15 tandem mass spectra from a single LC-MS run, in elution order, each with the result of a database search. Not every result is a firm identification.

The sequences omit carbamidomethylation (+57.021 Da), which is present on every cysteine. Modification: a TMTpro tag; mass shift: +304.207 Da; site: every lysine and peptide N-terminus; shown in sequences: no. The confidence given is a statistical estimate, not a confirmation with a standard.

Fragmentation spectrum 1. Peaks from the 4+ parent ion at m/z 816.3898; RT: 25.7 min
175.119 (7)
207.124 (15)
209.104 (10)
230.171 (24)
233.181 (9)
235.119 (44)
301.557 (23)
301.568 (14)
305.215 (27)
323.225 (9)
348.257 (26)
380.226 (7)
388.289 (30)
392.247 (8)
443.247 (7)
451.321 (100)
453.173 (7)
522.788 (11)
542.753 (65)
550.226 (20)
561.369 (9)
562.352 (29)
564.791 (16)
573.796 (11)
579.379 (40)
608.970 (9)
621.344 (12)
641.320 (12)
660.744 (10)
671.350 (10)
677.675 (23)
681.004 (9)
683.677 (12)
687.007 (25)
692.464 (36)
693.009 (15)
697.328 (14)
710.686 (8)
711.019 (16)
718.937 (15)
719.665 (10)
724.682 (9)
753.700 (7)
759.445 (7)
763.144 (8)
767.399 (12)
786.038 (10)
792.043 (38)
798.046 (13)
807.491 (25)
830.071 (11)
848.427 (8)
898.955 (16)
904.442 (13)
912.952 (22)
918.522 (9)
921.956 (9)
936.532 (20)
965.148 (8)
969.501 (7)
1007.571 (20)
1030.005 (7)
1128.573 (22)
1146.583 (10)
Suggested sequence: unknown
Observed mass: 3261.530 Da

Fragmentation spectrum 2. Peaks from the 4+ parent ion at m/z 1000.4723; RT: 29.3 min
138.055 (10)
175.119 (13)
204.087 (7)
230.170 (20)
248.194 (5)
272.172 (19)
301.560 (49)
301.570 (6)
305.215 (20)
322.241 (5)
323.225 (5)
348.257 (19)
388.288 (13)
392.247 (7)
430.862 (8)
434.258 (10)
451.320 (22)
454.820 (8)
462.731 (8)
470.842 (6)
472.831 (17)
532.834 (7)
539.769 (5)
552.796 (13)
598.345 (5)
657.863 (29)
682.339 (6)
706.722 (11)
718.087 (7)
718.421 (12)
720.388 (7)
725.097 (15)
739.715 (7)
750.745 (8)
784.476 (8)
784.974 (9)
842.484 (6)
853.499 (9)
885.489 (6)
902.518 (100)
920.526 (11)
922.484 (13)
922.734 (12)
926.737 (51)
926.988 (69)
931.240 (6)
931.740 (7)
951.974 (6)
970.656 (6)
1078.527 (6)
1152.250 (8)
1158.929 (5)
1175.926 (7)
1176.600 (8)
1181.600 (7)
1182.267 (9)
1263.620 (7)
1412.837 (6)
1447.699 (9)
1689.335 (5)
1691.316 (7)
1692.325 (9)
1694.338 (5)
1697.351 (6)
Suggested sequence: not identified
Observed mass: 3997.860 Da

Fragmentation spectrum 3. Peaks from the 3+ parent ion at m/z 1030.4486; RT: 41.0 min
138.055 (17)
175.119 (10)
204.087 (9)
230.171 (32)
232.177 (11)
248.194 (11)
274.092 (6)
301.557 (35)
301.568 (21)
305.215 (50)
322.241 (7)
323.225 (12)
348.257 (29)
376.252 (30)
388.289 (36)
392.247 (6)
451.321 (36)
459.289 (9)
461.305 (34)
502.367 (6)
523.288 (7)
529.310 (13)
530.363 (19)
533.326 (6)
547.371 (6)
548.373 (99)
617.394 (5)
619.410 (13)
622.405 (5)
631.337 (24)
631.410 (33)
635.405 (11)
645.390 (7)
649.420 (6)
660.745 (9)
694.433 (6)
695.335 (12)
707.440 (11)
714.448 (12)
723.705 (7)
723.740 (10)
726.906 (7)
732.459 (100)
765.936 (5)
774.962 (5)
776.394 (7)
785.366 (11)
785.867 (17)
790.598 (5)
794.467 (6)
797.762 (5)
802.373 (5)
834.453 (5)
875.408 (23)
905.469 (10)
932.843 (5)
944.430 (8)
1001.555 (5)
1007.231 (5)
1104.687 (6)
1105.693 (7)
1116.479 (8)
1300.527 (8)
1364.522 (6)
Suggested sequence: no confident match
Observed mass: 3088.324 Da

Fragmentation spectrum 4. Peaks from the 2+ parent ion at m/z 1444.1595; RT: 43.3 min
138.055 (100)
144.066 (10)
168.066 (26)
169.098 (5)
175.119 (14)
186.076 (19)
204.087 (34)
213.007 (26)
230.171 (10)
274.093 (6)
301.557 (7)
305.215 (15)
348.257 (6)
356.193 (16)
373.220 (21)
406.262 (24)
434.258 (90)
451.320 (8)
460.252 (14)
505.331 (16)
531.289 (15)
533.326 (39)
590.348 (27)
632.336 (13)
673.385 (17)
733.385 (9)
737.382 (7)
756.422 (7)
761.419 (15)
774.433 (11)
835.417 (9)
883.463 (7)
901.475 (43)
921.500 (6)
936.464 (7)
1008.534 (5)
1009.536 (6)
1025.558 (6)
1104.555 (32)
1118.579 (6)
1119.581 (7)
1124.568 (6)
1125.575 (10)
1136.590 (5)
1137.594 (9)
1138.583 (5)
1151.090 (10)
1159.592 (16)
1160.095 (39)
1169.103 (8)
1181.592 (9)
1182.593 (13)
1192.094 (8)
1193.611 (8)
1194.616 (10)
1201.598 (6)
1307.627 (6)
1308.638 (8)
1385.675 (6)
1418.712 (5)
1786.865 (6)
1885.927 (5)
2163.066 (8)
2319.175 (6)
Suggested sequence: unknown
Observed mass: 2886.304 Da

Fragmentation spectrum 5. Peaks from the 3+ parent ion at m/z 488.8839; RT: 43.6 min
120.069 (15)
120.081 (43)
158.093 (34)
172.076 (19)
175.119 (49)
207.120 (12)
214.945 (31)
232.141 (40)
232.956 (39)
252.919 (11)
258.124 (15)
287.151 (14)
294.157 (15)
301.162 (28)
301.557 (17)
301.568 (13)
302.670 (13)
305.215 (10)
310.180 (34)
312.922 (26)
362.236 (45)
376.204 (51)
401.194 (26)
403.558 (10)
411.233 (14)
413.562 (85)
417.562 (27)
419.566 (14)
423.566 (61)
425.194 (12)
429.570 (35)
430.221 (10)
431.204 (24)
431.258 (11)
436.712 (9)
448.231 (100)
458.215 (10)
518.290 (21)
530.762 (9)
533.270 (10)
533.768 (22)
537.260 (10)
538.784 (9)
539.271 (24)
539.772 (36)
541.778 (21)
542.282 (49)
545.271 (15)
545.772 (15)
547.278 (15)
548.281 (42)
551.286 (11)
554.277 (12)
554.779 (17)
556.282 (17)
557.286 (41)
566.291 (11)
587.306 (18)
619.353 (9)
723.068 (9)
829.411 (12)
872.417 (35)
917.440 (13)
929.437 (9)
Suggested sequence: GSS[Phospho]FRFS[Phospho]GR, probability 35% or GS[Phospho]SFRFS[Phospho]GR, probability 10%
Localization is not certain.
Observed mass: 1463.630 Da
Annotation (top candidate): y4-H3PO4 448.231 | y6-H3PO4^2 376.204 | y1 175.119 | b1 362.236 | F immonium 120.081 | y2 232.141 | y1-NH3 158.093 | y3-H3PO4 301.162 | b3-H3PO4 518.290 | b5-H3PO4^2 411.233 | y5-H3PO4^2 302.670 | y6^2 425.194 | b2-H2O 431.258 | cleaved tag 305.215

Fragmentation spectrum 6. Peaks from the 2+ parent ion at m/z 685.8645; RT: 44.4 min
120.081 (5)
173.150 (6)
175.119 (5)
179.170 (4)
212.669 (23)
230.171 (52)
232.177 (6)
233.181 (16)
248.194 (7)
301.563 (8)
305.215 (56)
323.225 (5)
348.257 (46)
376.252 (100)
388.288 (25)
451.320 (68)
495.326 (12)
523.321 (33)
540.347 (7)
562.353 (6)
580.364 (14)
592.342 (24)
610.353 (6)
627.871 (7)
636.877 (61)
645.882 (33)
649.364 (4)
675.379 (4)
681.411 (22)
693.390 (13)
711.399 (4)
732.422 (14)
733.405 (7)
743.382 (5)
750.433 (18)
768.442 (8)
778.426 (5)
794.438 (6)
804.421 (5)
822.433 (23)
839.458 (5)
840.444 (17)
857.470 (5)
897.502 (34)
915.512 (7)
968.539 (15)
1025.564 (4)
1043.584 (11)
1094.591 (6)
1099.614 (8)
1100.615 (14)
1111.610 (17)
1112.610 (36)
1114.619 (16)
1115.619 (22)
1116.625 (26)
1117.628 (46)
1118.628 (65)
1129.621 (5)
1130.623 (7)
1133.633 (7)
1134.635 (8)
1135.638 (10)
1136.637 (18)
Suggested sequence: AFSTEVQER, probability 80%
Observed mass: 1369.714 Da
Annotation: b1 376.252 | cleaved tag 305.215 | a1 348.257 | b2 523.321 | b3-H2O 592.342 | b5-H2O 822.433 | b5 840.444 | b4-H2O 693.390 | a2 495.326 | b3 610.353 | y1 175.119 | F immonium 120.081 | b4 711.399

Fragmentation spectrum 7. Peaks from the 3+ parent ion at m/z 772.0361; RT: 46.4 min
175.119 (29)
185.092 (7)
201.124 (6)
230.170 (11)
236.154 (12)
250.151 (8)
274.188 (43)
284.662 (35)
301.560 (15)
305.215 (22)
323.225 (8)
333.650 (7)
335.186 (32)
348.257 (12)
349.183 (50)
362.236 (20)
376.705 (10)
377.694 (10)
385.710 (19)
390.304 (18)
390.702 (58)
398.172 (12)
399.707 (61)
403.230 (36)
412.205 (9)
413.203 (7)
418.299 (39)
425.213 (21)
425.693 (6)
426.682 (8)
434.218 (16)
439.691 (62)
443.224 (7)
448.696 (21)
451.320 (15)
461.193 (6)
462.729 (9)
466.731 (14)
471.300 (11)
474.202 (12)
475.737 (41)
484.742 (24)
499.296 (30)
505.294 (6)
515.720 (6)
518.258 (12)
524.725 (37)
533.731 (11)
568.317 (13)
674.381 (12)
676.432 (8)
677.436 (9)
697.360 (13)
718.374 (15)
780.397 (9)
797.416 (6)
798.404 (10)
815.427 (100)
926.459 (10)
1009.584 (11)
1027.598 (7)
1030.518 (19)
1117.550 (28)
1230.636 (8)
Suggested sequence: GHS[Phospho]ETSTLSSQPSIDEVR, probability 99%
Intensity explained: 58%
Observed mass: 2313.086 Da
Annotation: y7 815.427 | b5-H2O^2 439.691 | b5-H3PO4^2 399.707 | b4-H3PO4^2 349.183 | y2 274.188 | y3 403.230 | b3-H3PO4^2 284.662 | b2 499.296 | y1 175.119 | y10 1117.550 | cleaved tag 305.215 | b5^2 448.696 | b1 362.236 | y9 1030.518 | y6 718.374 | b4-H3PO4 697.360 | b3-H3PO4 568.317 | b4^2 398.172 | y4 518.258 | b7-H2O^2 533.731 | a2 471.300 | y8-NH3 926.459 | b5-H3PO4 798.404 | b2^2 250.151 | y11 1230.636 | internal PS 185.092 | b6-H3PO4^2 443.224 | internal PSID 413.203 | b3^2 333.650 | y7-H2O 797.416 | internal LS 201.124

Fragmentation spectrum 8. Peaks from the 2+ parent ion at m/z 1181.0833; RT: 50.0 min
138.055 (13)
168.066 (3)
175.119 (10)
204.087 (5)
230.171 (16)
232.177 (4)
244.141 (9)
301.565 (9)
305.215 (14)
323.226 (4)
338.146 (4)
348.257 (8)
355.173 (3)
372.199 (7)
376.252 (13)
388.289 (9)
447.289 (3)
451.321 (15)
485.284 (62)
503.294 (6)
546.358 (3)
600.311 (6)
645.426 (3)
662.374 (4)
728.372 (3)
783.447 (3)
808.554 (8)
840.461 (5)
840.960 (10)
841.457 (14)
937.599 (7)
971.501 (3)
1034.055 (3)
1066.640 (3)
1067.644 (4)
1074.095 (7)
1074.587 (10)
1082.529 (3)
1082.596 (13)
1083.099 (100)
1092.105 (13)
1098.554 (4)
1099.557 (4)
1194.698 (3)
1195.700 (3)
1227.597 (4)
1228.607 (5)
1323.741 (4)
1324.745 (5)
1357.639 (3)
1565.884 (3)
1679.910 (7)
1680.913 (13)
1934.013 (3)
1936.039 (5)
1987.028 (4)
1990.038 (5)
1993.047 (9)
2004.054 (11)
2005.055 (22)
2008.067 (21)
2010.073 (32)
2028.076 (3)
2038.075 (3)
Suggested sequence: unidentified
Observed mass: 2360.152 Da

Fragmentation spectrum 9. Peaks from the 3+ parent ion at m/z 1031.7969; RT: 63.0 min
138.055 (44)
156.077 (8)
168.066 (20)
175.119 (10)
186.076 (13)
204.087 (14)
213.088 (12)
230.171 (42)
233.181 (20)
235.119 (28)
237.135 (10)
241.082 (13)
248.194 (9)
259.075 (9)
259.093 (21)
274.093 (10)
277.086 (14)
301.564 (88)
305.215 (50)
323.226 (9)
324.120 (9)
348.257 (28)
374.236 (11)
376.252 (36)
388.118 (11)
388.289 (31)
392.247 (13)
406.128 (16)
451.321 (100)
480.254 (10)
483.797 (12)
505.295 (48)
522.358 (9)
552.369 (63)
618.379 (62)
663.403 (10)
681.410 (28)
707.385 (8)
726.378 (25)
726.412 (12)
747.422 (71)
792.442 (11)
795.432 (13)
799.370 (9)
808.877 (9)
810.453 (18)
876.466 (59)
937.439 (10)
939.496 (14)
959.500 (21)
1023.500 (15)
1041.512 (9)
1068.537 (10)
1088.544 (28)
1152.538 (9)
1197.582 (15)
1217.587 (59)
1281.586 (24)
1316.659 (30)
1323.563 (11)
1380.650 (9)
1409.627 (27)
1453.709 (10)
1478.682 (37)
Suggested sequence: AELEEM[Oxidation]EEVHPS[Phospho]DEEEEETK, probability 99%
Intensity explained: 65%
Protein's organism: Mus musculus
Observed mass: 3092.369 Da
Annotation: y1 451.321 | b4 747.422 | y2 552.369 | b3 618.379 | b8-CH4SO 1217.587 | b5 876.466 | cleaved tag 305.215 | b2 505.295 | y10-H3PO4 1478.682 | b1 376.252 | b9-CH4SO 1316.659 | y3 681.410 | b7-CH4SO 1088.544 | internal HP 235.119 | a1 348.257 | b8 1281.586 | b6-CH4SO 959.500 | internal EE 259.093 | y4 810.453 | internal EEM[Oxidation] 406.128 | y7 1197.582 | b6 1023.500 | y5 939.496 | internal EM[Oxidation] 277.086 | internal EE-H2O 241.082 | y4-H2O 792.442 | internal EEM[Oxidation]-H2O 388.118 | b10-CH4SO 1453.709 | y6 1068.537 | y3-H2O 663.403 | internal VH 237.135 | b7 1152.538 | b9 1380.650 | internal EM[Oxidation]-H2O 259.075

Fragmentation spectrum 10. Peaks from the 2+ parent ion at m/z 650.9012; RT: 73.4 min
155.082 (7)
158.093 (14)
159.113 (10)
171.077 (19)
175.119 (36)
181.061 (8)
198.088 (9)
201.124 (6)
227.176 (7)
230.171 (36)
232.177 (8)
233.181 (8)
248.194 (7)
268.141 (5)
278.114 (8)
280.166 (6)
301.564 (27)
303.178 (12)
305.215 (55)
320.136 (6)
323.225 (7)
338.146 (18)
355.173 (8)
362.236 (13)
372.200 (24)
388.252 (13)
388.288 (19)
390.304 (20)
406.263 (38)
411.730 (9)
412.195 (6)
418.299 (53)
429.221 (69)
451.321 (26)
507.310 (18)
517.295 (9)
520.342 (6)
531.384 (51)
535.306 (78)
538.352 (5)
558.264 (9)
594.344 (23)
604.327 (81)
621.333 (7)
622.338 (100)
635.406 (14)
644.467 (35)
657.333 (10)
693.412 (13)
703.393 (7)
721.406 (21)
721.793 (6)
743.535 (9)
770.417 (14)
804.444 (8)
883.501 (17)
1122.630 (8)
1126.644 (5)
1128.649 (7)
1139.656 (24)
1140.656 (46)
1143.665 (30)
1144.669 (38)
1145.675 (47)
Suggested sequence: LILAFTYR, probability 55%
Observed mass: 1299.788 Da
Annotation: cleaved tag 305.215 | b1 418.299 | b2 531.384 | y1 175.119 | b3 644.467 | a1 390.304 | y7 883.501 | y1-NH3 158.093 | y6 770.417 | y5 657.333

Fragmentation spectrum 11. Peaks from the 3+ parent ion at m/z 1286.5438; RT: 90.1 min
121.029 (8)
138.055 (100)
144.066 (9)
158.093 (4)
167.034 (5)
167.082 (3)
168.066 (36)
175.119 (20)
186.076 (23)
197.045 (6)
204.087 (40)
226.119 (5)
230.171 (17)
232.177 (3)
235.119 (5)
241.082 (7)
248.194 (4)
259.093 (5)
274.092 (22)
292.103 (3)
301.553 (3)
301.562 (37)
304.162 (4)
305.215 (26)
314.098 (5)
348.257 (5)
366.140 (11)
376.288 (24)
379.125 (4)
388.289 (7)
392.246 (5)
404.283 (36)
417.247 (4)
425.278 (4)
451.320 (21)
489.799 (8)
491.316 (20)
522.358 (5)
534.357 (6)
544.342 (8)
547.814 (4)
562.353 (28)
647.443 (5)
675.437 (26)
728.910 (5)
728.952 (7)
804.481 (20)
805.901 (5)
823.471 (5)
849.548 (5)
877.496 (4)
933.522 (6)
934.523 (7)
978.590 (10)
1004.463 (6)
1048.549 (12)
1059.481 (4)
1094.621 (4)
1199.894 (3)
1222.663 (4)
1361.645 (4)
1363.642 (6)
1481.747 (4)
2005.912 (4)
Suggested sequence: no confident match
Observed mass: 3856.610 Da

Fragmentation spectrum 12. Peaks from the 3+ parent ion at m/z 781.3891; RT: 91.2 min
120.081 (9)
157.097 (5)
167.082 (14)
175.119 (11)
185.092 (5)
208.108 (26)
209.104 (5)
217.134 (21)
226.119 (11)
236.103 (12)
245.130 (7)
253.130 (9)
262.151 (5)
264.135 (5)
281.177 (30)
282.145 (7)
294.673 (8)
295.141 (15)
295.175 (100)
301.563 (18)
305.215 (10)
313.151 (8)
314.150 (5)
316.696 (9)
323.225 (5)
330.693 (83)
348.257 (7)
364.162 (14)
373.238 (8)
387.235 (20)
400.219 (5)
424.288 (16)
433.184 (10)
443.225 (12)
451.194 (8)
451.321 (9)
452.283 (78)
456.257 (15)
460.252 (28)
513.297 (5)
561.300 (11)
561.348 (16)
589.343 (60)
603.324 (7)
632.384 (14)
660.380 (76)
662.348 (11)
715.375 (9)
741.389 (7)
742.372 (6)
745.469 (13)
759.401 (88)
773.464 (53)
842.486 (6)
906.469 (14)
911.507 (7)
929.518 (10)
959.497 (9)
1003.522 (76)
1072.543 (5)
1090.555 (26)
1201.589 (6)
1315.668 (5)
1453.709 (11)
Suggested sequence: FHALSS[Phospho]PQSPFPTTPTSR, probability 85% or FHALS[Phospho]SPQSPFPTTPTSR, probability 15%
Localization is not certain.
Intensity explained: 79%
Protein's organism: Mus musculus
Observed mass: 2341.145 Da
Annotation (top candidate): b2^2 295.175 | y7 759.401 | b3^2 330.693 | b1 452.283 | b3 660.380 | y9 1003.522 | b2 589.343 | b4 773.464 | y4 460.252 | y10 1090.555 | internal PF-CO 217.134 | b4^2 387.235 | a2 561.348 | a1 424.288 | internal PQS-H2O 295.141 | y8 906.469 | a3 632.384 | internal SP-H2O 167.082 | a4 745.469 | y4-NH3 443.225 | y5 561.300 | y1 175.119 | internal PQ 226.119 | y6 662.348 | cleaved tag 305.215 | b6-H3PO4 929.518 | F immonium 120.081 | internal PQS 313.151 | internal PF 245.130 | y7-H2O 741.389 | y7-NH3 742.372 | y11-NH3 1201.589 | b5-H2O 842.486 | y12 1315.668 | y10-H2O 1072.543 | internal HA 209.104 | internal SP 185.092 | y2 262.151 | internal SP-CO 157.097

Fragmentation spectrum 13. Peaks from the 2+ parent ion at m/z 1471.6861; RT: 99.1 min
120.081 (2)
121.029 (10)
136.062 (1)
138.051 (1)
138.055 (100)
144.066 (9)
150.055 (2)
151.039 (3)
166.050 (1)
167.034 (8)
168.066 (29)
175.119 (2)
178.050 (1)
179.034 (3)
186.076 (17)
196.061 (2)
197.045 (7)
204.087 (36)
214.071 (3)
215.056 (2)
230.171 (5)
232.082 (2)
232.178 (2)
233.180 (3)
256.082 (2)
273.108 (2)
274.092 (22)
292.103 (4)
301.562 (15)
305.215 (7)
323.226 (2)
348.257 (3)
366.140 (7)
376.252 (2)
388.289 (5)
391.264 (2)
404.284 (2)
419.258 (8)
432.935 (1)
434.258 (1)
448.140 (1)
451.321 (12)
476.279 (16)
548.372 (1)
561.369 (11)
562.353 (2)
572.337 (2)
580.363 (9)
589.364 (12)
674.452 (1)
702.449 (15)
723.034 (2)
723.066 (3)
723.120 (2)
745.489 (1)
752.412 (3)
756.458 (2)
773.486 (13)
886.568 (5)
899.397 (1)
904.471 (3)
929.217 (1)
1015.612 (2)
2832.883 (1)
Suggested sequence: NGILAIEGTGSDVDDDM[Oxidation]S[Phospho]GDEK, probability 60% or NGILAIEGTGS[Phospho]DVDDDM[Oxidation]SGDEK, probability 20% or NGILAIEGT[Phospho]GSDVDDDM[Oxidation]SGDEK, probability 10%
Localization is not certain.
Protein's organism: Mus musculus
Observed mass: 2941.358 Da
Annotation (top candidate): b2 476.279 | b4 702.449 | b5 773.486 | b3 589.364 | y1 451.321 | a3 561.369 | y2 580.363 | b1 419.258 | cleaved tag 305.215 | b6 886.568 | y4 752.412 | y2-H2O 562.353 | b7 1015.612 | b3-NH3 572.337 | a1 391.264 | b5-NH3 756.458 | a4 674.452 | a5 745.489

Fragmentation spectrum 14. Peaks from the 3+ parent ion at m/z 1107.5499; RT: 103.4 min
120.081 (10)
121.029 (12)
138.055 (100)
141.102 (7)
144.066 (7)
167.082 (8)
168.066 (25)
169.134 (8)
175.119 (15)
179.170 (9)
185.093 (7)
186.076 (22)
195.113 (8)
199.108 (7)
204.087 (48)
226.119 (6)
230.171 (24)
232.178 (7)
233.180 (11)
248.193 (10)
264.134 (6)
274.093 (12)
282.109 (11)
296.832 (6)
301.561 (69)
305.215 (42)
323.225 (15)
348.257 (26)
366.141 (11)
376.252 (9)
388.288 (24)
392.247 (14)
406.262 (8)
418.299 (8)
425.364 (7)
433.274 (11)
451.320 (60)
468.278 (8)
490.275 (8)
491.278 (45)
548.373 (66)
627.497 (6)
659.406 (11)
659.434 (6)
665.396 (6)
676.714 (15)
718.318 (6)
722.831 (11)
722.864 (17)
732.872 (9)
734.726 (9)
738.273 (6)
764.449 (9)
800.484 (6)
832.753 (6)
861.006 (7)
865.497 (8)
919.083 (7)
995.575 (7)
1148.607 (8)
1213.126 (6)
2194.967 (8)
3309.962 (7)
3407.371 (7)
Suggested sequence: unknown
Observed mass: 3319.628 Da

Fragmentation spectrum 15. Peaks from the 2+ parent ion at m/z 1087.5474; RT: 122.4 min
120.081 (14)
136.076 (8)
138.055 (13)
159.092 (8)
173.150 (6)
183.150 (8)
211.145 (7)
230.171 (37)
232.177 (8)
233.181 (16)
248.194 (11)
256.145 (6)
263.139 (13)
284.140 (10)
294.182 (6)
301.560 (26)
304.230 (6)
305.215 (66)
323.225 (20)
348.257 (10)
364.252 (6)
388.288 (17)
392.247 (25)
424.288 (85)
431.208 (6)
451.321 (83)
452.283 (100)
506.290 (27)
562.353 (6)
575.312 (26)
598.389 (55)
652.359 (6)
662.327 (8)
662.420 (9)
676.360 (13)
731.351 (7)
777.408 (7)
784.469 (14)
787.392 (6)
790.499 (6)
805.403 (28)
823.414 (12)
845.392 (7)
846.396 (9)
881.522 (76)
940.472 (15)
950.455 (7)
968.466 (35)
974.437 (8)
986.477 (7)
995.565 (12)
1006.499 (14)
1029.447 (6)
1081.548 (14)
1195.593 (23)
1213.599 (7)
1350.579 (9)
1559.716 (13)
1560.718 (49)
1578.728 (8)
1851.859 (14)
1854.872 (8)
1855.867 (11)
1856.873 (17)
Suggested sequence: SNS[Phospho]TEYLNPWFK, probability 75% or SNST[Phospho]EYLNPWFK, probability 25%
Localization is not certain.
Observed mass: 2173.080 Da
Annotation (top candidate): y1 451.321 | y4 881.522 | cleaved tag 305.215 | y2 598.389 | b6-H3PO4 968.466 | b5-H3PO4 805.403 | b2 506.290 | b3-H3PO4 575.312 | b1 392.247 | b8-H3PO4 1195.593 | b7-H3PO4 1081.548 | y3 784.469 | F immonium 120.081 | b4-H3PO4 676.360 | y5 995.565 | W immonium 159.092 | Y immonium 136.076 | a1 364.252 | internal PWF 431.208

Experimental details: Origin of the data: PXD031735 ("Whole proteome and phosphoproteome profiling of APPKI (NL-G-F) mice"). Species of origin: Mus musculus. Experimental condition: material: brain. The proteins underwent trypsin digestion. The peptide ions were fragmented by HCD; the mass spectrometer was Q Exactive HF.